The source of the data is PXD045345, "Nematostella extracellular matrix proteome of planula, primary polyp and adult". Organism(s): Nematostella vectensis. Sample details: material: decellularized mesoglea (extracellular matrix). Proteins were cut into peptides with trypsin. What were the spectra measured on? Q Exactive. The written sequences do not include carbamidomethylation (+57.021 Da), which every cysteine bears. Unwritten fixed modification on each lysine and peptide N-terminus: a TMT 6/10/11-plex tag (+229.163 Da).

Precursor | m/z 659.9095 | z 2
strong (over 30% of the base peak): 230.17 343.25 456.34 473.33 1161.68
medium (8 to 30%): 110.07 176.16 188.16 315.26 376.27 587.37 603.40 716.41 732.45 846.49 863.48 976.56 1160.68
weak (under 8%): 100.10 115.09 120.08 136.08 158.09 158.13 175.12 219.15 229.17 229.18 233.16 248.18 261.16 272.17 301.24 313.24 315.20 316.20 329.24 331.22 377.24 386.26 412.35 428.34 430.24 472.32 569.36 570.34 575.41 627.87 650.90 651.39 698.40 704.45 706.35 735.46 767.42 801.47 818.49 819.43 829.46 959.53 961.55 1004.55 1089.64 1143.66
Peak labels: 376.27 y1 +K; 473.33 y2 +P; 587.37 y3 +N; 716.41 y4 +E; 863.48 y5 +F; 976.56 y6 +L; 343.25 b1 +L; 456.34 b2 +L; 603.40 b3 +F; 732.45 b4 +E; 846.49 b5 +N; 569.36 y3-H2O; 570.34 y3-NH3; 698.40 y4-H2O; 959.53 y6-NH3; 829.46 b5-NH3; 315.26 a1; 428.34 a2; 575.41 a3; 704.45 a4; 818.49 a5; 650.90 p-H2O++; 651.39 p-NH3++; 233.16 int LF-CO; 261.16 int LF; 120.08 F immonium; 230.17 tag ion
Candidates:
1) LLFENPK (prob. 50%)
2) LFLENPK (prob. 25%)
The peaks leave doubt about the order of one residue pair.
Precursor neutral mass: 1317.804 Da